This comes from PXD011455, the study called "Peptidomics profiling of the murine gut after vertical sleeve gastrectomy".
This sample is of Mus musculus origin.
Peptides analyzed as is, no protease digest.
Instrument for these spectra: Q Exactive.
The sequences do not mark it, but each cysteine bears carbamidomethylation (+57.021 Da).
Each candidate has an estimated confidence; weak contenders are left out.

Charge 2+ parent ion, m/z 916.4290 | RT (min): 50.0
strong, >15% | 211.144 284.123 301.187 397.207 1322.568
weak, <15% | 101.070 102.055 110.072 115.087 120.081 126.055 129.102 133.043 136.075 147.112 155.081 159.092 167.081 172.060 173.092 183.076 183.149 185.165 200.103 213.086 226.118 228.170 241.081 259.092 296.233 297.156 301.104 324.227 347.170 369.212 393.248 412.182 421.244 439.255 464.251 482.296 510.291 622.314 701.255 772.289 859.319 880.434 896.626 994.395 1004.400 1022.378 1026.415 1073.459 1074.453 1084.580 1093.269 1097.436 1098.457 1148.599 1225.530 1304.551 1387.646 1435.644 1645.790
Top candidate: DAPLLPQADCEASYPGK - high, 99%
Modified residues: only the fixed ones | Calculated mass: 1830.8458 Da | Intensity explained: 80% | Backbone bonds with an ion: 10 of 16 | Measured neutral mass: 1830.843 Da
Ion assignments: imm Q 101.070, imm E 102.055, y1-H2O 129.102, imm C(cam) 133.043, imm Y 136.075, y1 147.112, int. PG 155.081, int. PL-CO 183.149, int. QA 200.103, int. PL 211.144, int. PQ 226.118, b3 284.123, int. PQA 297.156, y3 301.187, int. PLL 324.227, a4 369.212, b4 397.207, int. PQAD 412.182, y4 464.251, a5 482.296, b5 510.291, y6 622.314, int. PQADCE 701.255, y9 1026.415, y11 1225.530, y12-H2O 1304.551, y12 1322.568, y13 1435.644, y15 1645.790